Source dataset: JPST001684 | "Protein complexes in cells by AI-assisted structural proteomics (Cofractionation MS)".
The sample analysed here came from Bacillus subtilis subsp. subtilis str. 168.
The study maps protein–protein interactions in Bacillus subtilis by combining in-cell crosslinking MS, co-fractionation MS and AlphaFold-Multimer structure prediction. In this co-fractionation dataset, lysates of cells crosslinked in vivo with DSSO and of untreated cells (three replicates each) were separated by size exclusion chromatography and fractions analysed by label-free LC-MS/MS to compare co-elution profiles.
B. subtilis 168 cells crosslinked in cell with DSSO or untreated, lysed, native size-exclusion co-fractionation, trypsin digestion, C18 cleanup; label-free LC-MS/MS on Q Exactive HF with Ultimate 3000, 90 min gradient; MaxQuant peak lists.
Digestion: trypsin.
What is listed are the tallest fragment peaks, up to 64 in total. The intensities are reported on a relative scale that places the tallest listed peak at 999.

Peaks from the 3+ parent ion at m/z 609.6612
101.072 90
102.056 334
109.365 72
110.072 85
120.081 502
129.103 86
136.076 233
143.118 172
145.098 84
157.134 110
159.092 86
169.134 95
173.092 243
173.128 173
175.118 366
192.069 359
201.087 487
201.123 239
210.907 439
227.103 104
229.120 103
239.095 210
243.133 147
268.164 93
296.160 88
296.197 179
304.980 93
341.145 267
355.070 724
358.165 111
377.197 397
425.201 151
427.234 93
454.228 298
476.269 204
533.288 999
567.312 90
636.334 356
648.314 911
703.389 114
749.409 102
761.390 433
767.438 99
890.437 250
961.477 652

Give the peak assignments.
{"y1+": 175.118, "y3+": 377.197, "y4+": 476.269, "y5+": 533.288, "y6+": 648.314, "y7+": 761.390, "y8+": 890.437, "y9+": 961.477, "b2+": 201.123, "b7+": 767.438, "b3-H2O+": 296.197, "b6-H2O+": 636.334, "b7-H2O+": 749.409, "a2+": 173.128, "int. AE-CO": 173.092, "int. AE": 201.087, "int. PE": 227.103, "int. LD": 229.120, "int. EL": 243.133, "int. PEN": 341.145, "int. LPEN": 454.228, "imm E": 102.056}

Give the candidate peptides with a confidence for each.
ISLPENLVAELDGVAMR, 0.99

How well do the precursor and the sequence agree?
A theoretical m/z of 609.6609 puts the error at +0.5 ppm.

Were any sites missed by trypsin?
No site was missed.

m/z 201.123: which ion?
The peak at m/z 201.123 comes from b2+, that is, the first 2 residues (IS), charge 1+.